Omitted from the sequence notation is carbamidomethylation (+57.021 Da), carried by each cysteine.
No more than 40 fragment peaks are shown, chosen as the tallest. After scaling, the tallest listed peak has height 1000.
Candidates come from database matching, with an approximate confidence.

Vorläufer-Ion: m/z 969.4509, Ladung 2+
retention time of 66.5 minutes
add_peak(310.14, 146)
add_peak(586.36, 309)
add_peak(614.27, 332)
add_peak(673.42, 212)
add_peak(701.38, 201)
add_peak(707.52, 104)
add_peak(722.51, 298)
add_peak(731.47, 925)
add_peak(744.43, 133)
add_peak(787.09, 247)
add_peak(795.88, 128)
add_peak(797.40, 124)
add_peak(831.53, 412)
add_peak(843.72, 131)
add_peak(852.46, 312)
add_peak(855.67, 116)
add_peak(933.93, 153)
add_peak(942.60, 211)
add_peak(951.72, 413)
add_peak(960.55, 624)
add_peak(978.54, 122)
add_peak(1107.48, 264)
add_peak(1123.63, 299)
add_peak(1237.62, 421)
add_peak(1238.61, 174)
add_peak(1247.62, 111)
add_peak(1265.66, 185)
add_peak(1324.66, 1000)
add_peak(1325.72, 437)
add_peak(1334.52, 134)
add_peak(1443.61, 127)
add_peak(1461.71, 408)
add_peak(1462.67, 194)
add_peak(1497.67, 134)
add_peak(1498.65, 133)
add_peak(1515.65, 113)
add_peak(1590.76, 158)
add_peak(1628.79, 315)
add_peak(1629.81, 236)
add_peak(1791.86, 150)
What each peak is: 310.14 is y(2), 586.36 is y(4), 614.27 is b(5), 673.42 is y(5), 701.38 is b(6), 722.51 is y(12)-H2O²⁺, 731.47 is y(12)²⁺, 744.43 is y(6), 787.09 is y(13)-H2O²⁺, 795.88 is y(13)²⁺, 797.40 is b(7)-H2O, 831.53 is y(7), 852.46 is y(14)²⁺, 942.60 is y(8)-H2O, 978.54 is b(8), 1107.48 is b(9), 1123.63 is y(9), 1237.62 is y(10), 1238.61 is y(10) M+1, 1247.62 is b(11)-H2O, 1265.66 is b(11), 1324.66 is y(11), 1325.72 is y(11) M+1, 1334.52 is b(12)-H2O, 1443.61 is y(12)-H2O, 1461.71 is y(12), 1462.67 is y(12) M+1, 1497.67 is b(13)-H2O, 1515.65 is b(13), 1590.76 is y(13), 1628.79 is b(14), 1629.81 is b(14) M+1, 1791.86 is b(15)
Peptide: SFIEHSNYESASYLYK
Est. probability: 99%
Formula: C89H124N20O29
Monoisotopic mass: 1936.8843 Da
Matched intensity: 84%
Measured neutral mass: 1936.887 Da
Order taken from the database: S1-F2

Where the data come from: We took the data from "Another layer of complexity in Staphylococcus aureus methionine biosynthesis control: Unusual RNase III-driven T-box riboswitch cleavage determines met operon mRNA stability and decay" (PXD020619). The sample material stems from Staphylococcus aureus subsp. aureus str. Newman. The sample: strain: Newman; material: cells; medium: chemically defined medium without methionine; treatment: methionine addition after methionine deprivation; dose: 10 mM methionine; time: 240 min after methionine addition; method: Orbitrap Elite, label-free. The digestion used trypsin. Fragmented using CID. Low-resolution MS/MS; allow 0.5 m/z on fragment masses.